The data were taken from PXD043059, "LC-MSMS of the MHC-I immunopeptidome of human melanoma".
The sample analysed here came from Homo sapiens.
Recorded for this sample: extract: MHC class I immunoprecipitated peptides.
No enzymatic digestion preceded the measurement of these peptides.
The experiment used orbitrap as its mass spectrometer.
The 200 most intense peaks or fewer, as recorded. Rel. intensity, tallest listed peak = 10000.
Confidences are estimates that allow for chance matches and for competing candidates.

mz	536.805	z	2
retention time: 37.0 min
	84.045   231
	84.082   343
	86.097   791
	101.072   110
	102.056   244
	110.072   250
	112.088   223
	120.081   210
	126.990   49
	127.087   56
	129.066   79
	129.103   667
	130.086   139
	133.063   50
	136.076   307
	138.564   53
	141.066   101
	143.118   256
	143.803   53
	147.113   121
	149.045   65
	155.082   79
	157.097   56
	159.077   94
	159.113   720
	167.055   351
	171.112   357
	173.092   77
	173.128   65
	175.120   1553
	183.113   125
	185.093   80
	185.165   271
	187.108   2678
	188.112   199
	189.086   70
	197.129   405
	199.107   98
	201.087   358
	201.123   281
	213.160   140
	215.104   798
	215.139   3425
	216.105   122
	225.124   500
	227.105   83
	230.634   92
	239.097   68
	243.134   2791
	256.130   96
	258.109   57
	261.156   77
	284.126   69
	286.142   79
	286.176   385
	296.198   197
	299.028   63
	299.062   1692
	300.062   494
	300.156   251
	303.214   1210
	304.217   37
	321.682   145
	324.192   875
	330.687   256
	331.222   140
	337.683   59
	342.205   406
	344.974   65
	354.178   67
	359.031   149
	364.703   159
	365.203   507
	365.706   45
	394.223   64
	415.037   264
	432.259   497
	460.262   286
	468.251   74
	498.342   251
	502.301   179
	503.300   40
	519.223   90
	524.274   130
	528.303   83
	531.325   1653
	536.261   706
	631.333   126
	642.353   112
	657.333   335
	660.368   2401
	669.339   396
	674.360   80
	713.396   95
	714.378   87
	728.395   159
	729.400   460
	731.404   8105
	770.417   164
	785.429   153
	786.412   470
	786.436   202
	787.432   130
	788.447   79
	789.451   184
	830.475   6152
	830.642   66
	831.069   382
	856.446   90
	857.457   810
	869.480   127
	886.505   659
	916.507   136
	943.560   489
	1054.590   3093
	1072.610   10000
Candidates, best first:
1. ELVAEVEKR | firm, 99%
Modifications: none
Theoretical neutral mass: 1071.5924 Da
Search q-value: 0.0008
Observed mass: 1071.595 Da
Order taken from the database: none
Peak annotations: 731.404 is y6, 830.475 is y7, 215.139 is a2, 243.134 is b2, 660.368 is y5, 531.325 is y4, 175.120 is y1, 303.214 is y2, 324.192 is b3-H2O, 86.097 is imm. L/I, 225.124 is b2-H2O, 432.259 is y3, 943.560 is y8, 342.205 is b3, 201.087 is int. AE, 171.112 is int. VA, 84.082 is imm. K-NH3, 185.165 is int. LV-CO, 330.687 is y5²⁺, 143.118 is int. VA-CO, 300.156 is int. VAE, 102.056 is a1, 84.045 is imm. E-H2O, 112.088 is imm. R-NH3, 321.682 is y5-H2O²⁺, 213.160 is int. LV, 524.274 is b5-H2O, 642.353 is y5-H2O, 713.396 is y6-H2O, 714.378 is y6-NH3, 173.092 is int. AE-CO, 304.217 is y2 M+1